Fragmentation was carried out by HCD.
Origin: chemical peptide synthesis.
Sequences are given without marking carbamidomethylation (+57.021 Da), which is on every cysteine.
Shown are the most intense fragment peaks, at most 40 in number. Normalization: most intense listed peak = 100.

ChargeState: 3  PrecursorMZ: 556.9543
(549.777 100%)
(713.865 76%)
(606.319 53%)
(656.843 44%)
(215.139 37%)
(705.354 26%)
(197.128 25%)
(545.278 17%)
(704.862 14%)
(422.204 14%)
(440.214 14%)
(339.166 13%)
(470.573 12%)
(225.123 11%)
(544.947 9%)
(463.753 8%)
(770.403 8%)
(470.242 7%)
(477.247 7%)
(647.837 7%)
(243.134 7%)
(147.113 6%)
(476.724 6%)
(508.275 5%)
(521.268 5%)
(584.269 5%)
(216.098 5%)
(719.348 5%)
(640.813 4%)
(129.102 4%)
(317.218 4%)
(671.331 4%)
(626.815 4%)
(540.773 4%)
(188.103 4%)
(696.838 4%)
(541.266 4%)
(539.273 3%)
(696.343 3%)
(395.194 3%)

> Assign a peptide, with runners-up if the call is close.
- ELNTLGDRVGHCGIK	0.99

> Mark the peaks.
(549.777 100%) [y10++]
(713.865 76%) [y13++]
(606.319 53%) [y11++]
(656.843 44%) [y12++]
(215.139 37%) [a2+]
(705.354 26%) [y13-NH3++]
(197.128 25%) [n/a]
(545.278 17%) [n/a]
(704.862 14%) [y13-H2O++]
(422.204 14%) [n/a]
(440.214 14%) [b4-H2O+]
(339.166 13%) [b3-H2O+]
(470.573 12%) [n/a]
(225.123 11%) [b2-H2O+]
(544.947 9%) [n/a]
(463.753 8%) [y8++]
(770.403 8%) [y7+]
(470.242 7%) [n/a]
(477.247 7%) [y4+]
(647.837 7%) [y12-H2O++]
(243.134 7%) [b2+]
(147.113 6%) [y1+]
(476.724 6%) [n/a]
(508.275 5%) [n/a]
(521.268 5%) [y9++]
(584.269 5%) [n/a]
(216.098 5%) [int NT]
(719.348 5%) [n/a]
(640.813 4%) [n/a]
(129.102 4%) [y1-H2O+]
(317.218 4%) [y3+]
(671.331 4%) [y6+]
(626.815 4%) [n/a]
(540.773 4%) [y10-H2O++]
(188.103 4%) [int NT-CO]
(696.838 4%) [n/a]
(541.266 4%) [y10-NH3++]
(539.273 3%) [n/a]
(696.343 3%) [n/a]
(395.194 3%) [n/a]

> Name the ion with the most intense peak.
m/z 549.777: y10++, the last 10 residues (GDRVGHCGIK), charge 2+.